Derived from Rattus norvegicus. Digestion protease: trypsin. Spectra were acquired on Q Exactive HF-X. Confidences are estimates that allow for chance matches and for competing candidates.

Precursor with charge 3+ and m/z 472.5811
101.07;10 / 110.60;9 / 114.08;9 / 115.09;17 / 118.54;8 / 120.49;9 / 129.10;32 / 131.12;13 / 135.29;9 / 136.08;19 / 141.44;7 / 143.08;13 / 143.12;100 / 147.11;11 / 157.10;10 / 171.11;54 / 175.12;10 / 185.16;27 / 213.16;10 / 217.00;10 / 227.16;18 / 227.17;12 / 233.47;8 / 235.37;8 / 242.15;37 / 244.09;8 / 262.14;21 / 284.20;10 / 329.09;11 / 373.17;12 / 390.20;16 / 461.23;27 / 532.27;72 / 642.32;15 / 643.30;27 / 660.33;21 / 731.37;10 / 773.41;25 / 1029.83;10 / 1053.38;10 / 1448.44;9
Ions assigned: 147.11 is y1 +K, 262.14 is y2 +D, 390.20 is y3 +Q, 461.23 is y4 +A, 532.27 is y5 +A, 660.33 is y6 +Q, 773.41 is y7 +L, 642.32 is b6, 129.10 is y1-H2O, 373.17 is y3-NH3, 643.30 is y6-NH3, 284.20 is int. GLL, 101.07 is immonium Q
Candidate peptides: {"DEARGLLQAAQDK via the M+1 peak": "confident"}
Modifications: none; Matched intensity: 39%; Bond coverage: 7 of 12; Protein: Laminin subunit beta-2 (Lamb2, P15800); Neutral mass: 1414.721 Da (M+1 peak)